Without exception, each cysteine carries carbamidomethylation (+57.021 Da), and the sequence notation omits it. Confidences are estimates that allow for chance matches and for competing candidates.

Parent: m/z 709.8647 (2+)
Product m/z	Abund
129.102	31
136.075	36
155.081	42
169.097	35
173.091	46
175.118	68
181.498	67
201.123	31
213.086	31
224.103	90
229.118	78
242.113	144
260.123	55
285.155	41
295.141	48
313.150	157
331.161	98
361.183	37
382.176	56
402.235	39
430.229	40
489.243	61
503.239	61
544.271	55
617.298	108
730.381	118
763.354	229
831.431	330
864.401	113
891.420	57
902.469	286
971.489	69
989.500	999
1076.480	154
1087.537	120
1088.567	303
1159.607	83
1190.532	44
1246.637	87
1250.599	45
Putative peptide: ATSAVSATLQQGER (prob. 99%)
Chemical formula: C57H99N19O23; Theoretical neutral mass: 1417.7161 Da; Matched intensity: 69%; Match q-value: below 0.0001; Protein match: AP2 domain transcription factor AP2XII-4 (AP2XII4, A0A125YU40); Location: 222-235; Order not fixed by the main ion series: A1-T2, G12-E13
Ions assigned:
mz,ion
155.08,b2-H2O
173.09,b2
175.12,y1
242.11,b3-H2O
260.12,b3
313.15,b4-H2O
331.16,b4
361.18,y3
402.24,a5
430.23,b5
489.24,y4
617.30,y5
730.38,y6
831.43,y7
902.47,y8
971.49,y9-H2O
989.50,y9
1088.57,y10
1159.61,y11
1246.64,y12

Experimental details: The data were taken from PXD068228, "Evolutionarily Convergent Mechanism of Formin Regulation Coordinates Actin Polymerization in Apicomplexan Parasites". The sample comes from Toxoplasma gondii ME49. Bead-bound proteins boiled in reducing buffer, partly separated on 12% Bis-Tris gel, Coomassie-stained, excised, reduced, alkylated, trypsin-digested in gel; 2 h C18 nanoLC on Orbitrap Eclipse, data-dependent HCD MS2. Experimental condition: strain: ME49; extract: in-gel tryptic digest. The sample was digested using trypsin. Spectrometer: Orbitrap Eclipse.